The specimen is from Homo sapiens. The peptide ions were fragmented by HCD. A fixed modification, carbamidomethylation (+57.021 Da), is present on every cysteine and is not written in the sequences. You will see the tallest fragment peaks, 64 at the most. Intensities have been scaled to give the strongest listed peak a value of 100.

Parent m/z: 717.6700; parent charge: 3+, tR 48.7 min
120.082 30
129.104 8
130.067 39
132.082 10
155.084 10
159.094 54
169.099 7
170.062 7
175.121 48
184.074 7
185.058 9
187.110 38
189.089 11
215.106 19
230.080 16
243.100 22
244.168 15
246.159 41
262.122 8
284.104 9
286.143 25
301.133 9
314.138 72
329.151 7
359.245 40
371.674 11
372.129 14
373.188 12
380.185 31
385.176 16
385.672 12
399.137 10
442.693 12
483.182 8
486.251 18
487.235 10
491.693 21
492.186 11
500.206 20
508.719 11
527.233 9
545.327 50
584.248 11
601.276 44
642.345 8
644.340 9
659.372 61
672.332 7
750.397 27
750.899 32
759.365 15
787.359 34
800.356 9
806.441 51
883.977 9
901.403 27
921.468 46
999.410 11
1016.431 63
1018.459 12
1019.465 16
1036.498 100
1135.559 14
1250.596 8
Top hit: RSKN(deam)NWNDVDDFNWLAR
Assignment confidence: speculative, 30%
Alternative assignments: RSKNNWN(deam)DVDDFNWLAR - speculative, 25%; RSKNN(deam)WNDVDDFNWLAR - speculative, 15%; R(cit)SKNNWNDVDDFNWLAR - speculative, 15%
The site of the modification is ambiguous.
From protein: Tubulin-specific chaperone C (TBCC, Q15814) | Position in protein: 310-326
Fragment matches, assuming the first: 175.121 y1 +R, 246.159 y2 +A, 359.245 y3 +L, 545.327 y4 +W, 659.372 y5 +N, 806.441 y6 +F, 921.468 y7 +D, 1036.498 y8 +D, 1135.559 y9 +V, 1250.596 y10 +D, 642.345 y5-NH3, 1019.465 y8-NH3, 187.110 int DV-CO, 215.106 int DV, 230.080 int N(deam)N, 262.122 int FN, 301.133 int NW, 329.151 int NDV, 120.082 immonium F, 159.094 immonium W